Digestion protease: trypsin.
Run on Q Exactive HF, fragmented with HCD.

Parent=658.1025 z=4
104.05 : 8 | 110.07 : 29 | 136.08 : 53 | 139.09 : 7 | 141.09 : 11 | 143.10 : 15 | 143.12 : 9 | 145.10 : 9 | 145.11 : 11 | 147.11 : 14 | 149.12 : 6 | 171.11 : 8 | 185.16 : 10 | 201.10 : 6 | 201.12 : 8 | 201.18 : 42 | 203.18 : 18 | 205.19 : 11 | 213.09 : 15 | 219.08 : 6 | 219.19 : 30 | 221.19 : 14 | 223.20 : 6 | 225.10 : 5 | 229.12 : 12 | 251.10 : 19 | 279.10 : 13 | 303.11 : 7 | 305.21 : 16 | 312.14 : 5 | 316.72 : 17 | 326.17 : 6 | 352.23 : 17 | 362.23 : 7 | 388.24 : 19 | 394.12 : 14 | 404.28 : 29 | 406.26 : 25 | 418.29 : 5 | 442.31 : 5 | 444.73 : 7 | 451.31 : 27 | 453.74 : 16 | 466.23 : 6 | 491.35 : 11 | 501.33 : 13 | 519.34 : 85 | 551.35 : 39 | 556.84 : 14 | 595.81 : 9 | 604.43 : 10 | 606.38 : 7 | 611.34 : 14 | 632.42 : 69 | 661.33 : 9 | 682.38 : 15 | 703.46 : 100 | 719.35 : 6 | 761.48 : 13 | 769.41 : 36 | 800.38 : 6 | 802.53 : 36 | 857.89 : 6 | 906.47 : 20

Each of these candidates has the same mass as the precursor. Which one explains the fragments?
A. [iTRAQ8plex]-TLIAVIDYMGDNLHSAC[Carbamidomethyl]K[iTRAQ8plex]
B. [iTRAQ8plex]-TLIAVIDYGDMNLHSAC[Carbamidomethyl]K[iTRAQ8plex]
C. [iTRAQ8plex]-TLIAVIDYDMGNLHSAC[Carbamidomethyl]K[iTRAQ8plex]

Choice C, [iTRAQ8plex]-TLIAVIDYDMGNLHSAC[Carbamidomethyl]K[iTRAQ8plex]. How many b and y ions does each candidate match? 13 for A, 13 for B and 15 for C.

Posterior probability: 99%
Interpreted peaks: 104.05 -> immonium M, 110.07 -> immonium H, 136.08 -> immonium Y, 143.12 -> internal-AV-28, 171.11 -> internal-AV, 201.12 -> internal-ID-28, 225.10 -> internal-HS, 229.12 -> internal-ID, 251.10 -> internal-DY-28, 279.10 -> internal-DY, 303.11 -> internal-MGN, 305.21 -> whole tag, 394.12 -> internal-DYD, 406.26 -> b1, 444.73 -> y5-18(2+), 451.31 -> y1, 453.74 -> y5(2+), 491.35 -> a2, 501.33 -> b2-18, 519.34 -> b2, 595.81 -> y8(2+), 604.43 -> a3, 611.34 -> y2, 632.42 -> b3, 661.33 -> y9(2+), 682.38 -> y3, 703.46 -> b4, 769.41 -> y4, 800.38 -> y11(2+), 802.53 -> b5, 857.89 -> y12(2+), 906.47 -> y5